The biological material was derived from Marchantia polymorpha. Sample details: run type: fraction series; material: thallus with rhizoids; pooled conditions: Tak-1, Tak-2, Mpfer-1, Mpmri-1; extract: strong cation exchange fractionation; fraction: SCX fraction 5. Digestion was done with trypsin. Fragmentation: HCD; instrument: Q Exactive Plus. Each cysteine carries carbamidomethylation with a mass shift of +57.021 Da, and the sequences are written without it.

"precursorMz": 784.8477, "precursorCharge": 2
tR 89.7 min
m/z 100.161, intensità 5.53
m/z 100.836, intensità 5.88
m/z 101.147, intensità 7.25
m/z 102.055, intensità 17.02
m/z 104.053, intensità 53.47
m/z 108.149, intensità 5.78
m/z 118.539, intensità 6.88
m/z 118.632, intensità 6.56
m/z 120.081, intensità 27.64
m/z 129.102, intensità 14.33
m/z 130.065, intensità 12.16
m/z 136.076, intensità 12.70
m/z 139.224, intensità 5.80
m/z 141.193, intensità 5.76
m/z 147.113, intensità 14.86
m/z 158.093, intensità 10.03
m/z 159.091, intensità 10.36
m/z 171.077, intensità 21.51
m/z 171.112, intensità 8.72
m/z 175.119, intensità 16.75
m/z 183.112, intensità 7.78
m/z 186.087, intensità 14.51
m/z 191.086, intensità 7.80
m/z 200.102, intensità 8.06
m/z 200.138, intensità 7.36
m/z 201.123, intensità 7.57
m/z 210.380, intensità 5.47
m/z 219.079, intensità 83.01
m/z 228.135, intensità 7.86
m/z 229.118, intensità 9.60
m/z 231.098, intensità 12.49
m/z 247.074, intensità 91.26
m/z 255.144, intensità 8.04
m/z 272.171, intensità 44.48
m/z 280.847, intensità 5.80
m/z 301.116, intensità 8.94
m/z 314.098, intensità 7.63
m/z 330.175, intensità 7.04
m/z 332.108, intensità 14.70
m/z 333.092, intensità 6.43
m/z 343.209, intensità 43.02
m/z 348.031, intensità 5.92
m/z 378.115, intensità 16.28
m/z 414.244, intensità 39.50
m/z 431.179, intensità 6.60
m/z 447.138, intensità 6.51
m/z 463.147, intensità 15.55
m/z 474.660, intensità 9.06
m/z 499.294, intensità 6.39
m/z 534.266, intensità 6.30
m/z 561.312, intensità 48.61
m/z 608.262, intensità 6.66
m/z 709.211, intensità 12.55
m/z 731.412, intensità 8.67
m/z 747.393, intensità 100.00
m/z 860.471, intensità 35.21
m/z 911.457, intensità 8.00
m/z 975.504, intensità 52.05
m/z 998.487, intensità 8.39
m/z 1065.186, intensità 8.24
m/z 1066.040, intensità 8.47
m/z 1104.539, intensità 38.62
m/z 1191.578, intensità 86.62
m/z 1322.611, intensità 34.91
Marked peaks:
mz,ion
102.055,imm(E)
104.053,imm(M)
120.081,imm(F)
158.093,y1-NH3
159.091,imm(W)
175.119,y1
201.123,int(DI-CO)
219.079,a2
229.118,int(DI)
247.074,b2
255.144,y2-NH3
272.171,y2
314.098,int(SED-H2O)
332.108,int(SED)
343.209,y3
378.115,b3
414.244,y4
447.138,b4-H2O
463.147,int(MSED)
561.312,y5
709.211,b6
747.393,y6
860.471,y7
975.504,y8
1104.539,y9
1191.578,y10
1322.611,y11
Best hit: DMMSEDIWFAAPR - 99%
Chemical formula: C69H101N17O21S2
Intensity explained: 75%
Cleavages seen: 11 of 12
Neutral mass: 1567.681 Da
Order not fixed by the main ion series: D1-M2